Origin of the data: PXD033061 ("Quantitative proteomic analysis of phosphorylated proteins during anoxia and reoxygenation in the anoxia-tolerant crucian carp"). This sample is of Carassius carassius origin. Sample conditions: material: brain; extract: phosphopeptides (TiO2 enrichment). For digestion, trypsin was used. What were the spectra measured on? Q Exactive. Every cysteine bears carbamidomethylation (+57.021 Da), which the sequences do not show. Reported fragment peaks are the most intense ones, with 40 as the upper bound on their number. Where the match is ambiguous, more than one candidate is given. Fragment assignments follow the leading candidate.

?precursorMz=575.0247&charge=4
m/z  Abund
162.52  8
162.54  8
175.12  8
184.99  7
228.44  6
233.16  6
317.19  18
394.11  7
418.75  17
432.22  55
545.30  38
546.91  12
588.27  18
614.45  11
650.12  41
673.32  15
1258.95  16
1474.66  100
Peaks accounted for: 1474.66 b13, 432.22 y4, 545.30 y5, 588.27 b10++, 317.19 y3, 673.32 b12++, 175.12 y1
Match: LDNCHSTPLHVAEFMLDAAR (probable, 90%)
Chemical formula: C98H153N29O31S2
Matched intensity: 64%
Bond coverage: 7 of 19
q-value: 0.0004
Neutral mass: 2296.070 Da
Stretches of unproven order: L1-H10, V11-A12, F14-M15